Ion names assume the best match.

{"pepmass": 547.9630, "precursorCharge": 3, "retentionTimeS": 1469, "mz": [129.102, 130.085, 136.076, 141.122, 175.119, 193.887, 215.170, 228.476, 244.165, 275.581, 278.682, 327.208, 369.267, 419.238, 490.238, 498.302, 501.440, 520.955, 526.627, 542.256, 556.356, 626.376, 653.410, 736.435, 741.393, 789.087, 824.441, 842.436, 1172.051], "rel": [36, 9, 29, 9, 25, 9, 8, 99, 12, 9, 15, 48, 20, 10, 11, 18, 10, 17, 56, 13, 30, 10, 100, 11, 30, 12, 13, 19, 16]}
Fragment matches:
  175.12 y1
  278.68 y5²⁺
  327.21 y6²⁺
  498.30 b4
  526.63 p-CH4SO³⁺
  556.36 y5
  653.41 y6
  741.39 b6
  842.44 b7
First choice: RIVEQDTM[Oxidation]PPKGVR
Match confidence: 99%
Close rivals: none
Modifications: oxidation on M8
Chemical formula: C69H120N22O22S
Theoretical neutral mass: 1640.8668 Da
Bond coverage: 6 of 13
Residues whose order the peaks leave open: R1-E4, Q5-D6, P10-V13

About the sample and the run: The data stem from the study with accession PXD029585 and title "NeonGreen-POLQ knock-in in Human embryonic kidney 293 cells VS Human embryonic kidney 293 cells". Derived from Homo sapiens. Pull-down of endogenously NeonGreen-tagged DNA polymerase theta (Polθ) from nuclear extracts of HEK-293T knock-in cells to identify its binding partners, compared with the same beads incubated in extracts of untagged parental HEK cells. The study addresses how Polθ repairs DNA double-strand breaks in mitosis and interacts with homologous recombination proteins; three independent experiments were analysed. Recorded for this sample: strain: HEK-293T; material: nuclear extract; extract: mNeonGreen-Trap immunoprecipitation. Proteins were digested with trypsin. How were the spectra acquired? On Orbitrap Exploris 480, using HCD.